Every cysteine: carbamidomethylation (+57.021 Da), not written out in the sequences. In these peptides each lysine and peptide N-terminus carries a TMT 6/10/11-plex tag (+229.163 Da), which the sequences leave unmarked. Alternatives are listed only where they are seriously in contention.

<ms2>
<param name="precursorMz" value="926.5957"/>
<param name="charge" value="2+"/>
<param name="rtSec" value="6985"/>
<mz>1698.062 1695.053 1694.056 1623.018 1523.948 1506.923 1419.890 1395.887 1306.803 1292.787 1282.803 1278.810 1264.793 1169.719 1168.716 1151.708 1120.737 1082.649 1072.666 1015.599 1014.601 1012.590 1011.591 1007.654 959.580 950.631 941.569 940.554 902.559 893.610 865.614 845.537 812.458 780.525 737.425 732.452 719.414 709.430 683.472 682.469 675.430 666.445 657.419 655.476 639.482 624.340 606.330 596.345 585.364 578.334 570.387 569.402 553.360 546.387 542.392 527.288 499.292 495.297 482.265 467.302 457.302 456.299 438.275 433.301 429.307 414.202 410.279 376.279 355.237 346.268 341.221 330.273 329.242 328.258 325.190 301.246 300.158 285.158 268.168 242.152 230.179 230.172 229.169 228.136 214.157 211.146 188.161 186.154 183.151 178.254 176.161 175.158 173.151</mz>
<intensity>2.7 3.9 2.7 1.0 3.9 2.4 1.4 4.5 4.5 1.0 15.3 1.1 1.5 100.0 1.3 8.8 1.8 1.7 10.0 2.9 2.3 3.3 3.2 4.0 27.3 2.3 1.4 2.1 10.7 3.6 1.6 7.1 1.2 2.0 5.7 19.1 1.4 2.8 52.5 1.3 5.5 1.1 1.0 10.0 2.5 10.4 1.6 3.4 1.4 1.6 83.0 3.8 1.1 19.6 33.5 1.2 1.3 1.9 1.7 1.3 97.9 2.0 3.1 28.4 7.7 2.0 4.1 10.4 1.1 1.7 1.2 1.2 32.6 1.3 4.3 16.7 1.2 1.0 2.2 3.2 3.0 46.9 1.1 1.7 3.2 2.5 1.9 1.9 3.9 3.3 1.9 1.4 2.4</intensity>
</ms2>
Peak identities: 376.279 y1, 433.301 y2, 546.387 y3, 675.430 y4, 732.452 y5, 845.537 y6, 902.559 y7, 959.580 y8, 1072.666 y9, 1169.719 y10, 585.364 y10(2+), 1282.803 y11, 1395.887 y12, 1523.948 y13, 329.242 b1, 457.302 b2, 570.387 b3, 683.472 b4, 780.525 b5, 893.610 b6, 950.631 b7, 1007.654 b8, 1120.737 b9, 1306.803 b11, 1419.890 b12, 657.419 y4-18, 941.569 y8-18, 1151.708 y10-18, 1264.793 y11-18, 1506.923 y13-17, 553.360 b3-17, 666.445 b4-17, 301.246 a1, 429.307 a2, 542.392 a3, 655.476 a4, 865.614 a6, 1278.810 a11, 183.151 int(IP-28), 211.146 int(IP), 214.157 int(QI-28), 228.136 int(LGG), 242.152 int(QI), 268.168 int(PLG), 285.158 int(GGLG), 300.158 int(LGE), 325.190 int(PLGG), 341.221 int(LGGL), 355.237 int(QII), 438.275 int(PLGGL), 495.297 int(PLGGLG), 230.172 cleaved tag
Sequence: VQIIPLGGLGEIGK
Estimated confidence: high
PTMs: only the fixed ones | Formula: C80[13C]8H152N18[15N]2O22 | Calculated mass: 1851.1599 Da | Mass error: +9.1 ppm | Explained intensity: 88% | Backbone bonds with an ion: 13 of 13 | Protein's organism: Desulfitobacterium hafniense | Precursor neutral mass: 1851.177 Da

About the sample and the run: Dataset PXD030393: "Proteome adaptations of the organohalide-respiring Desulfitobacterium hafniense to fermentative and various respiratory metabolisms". The sample derives from Desulfitobacterium hafniense DCB-2. Recorded for this sample: strain: DCB-2; material: cells; extract: OFF-Gel peptide fraction; fraction: 07. The protease used was trypsin. Instrument: Orbitrap Fusion Lumos; fragmentation: HCD.